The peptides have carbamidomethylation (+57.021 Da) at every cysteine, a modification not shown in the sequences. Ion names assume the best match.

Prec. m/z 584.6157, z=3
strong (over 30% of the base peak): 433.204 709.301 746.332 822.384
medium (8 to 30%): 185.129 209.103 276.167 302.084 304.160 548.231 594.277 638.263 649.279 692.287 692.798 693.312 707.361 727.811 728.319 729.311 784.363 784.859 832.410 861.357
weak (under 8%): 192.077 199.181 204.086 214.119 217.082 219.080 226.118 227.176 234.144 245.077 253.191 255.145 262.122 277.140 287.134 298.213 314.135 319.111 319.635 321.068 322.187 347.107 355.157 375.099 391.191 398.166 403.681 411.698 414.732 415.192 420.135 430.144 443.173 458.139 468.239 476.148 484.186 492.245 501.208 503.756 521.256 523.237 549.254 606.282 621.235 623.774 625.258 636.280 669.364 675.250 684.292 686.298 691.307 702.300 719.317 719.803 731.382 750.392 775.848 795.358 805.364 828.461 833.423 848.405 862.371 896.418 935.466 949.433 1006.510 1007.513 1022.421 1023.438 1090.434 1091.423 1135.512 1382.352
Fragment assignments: 185.13 = b_2+ | 199.18 = int(LL-CO) | 209.10 = int(AH) | 217.08 = int(TD) | 227.18 = int(LL) | 245.08 = int(DE) | 287.13 = y_2-NH3+ | 298.21 = b_3+ | 304.16 = y_2+ | 314.14 = int(DPT) | 322.19 = int(LAH) | 415.19 = y_3-H2O+ | 433.20 = y_3+ | 501.21 = int(RNDD) | 503.76 = b_9++ | 523.24 = int(HRND) | 548.23 = y_4+ | 623.77 = y_10++ | 649.28 = y_5+ | 727.81 = y_12++ | 728.32 = y_6-H2O+ | 729.31 = y_6-NH3+ | 746.33 = y_6+ | 775.85 = y_13-NH3++ | 784.36 = y_13++ | 784.86 = y_13++ 13C | 861.36 = y_7+ | 1006.51 = b_9+ | 1090.43 = y_9+
Candidate: ALLAHRNDDPTDEER (prob. 99%)
Theoretical neutral mass: 1750.8234 Da
Mass error: +1.0 ppm
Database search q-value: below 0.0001
Protein match: Uncharacterized protein (LMXM_22_0210, E9AVK4)
Organism: Leishmania mexicana

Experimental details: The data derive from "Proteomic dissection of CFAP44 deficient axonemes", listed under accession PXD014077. Source organism: Leishmania mexicana MHOM/GT/2001/U1103. The study asks how loss of the axonemal protein CFAP44 changes the protein composition of the Leishmania mexicana flagellar axoneme. Flagellar skeletons were purified from CFAP44 knockout promastigotes and the parental Cas9 T7 line and compared by label-free quantitative proteomics. Experimental condition: strain: MHOM/GT/2001/U1103 Cas9 T7; material: flagellar skeletons (axonemes) of promastigotes; genotype: parental (Cas9 T7); extract: detergent- and salt-insoluble flagellar skeleton fraction. Digestion: trypsin. Which instrument and fragmentation? Q Exactive and HCD.